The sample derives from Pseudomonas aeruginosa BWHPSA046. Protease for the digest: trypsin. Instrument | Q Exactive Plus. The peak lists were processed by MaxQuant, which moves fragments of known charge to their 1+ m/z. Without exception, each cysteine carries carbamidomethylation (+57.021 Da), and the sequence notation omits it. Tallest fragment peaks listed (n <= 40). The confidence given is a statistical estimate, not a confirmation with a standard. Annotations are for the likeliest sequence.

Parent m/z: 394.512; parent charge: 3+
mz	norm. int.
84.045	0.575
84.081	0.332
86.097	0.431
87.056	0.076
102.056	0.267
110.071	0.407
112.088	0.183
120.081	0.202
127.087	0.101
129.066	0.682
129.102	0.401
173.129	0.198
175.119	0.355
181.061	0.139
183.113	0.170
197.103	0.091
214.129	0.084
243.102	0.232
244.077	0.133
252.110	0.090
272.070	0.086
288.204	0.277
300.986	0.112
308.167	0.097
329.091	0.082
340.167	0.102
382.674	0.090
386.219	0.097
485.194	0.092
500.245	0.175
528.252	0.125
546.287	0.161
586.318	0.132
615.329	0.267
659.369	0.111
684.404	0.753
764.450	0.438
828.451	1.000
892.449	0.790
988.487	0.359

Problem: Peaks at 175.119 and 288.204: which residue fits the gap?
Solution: Difference 113.085, in line with leucine or isoleucine (L/I) (residue mass 113.084).

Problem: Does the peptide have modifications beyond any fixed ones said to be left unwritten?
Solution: Yes - oxidation on M6 and oxidation on M7.

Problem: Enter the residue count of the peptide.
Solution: The peptide is 9 residues long.

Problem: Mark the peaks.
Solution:
- 175.119: y1 +R
- 288.204: y2 +I
- 340.167: y5^2 +PM(ox)M(ox)
- 892.449: y7 +GR
- 615.329: y5-64
- 308.167: y5-64^2
- 828.451: y7-64
- 988.487: y8-64
- 272.070: b2-18
- 329.091: b3-18
- 485.194: b4-18
- 243.102: b4-18^2
- 102.056: a1
- 84.045: imm E-18
- 86.097: imm L/I
- 112.088: imm R-17

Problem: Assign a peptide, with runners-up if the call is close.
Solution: ECGRPM(ox)M(ox)IR
ID confidence: 0.99
Could also be: none

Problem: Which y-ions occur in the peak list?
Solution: y1, y2, y5 and y7.

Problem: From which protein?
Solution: DNA topoisomerase 1 (topA, Q9HZJ5), residues 604 to 612.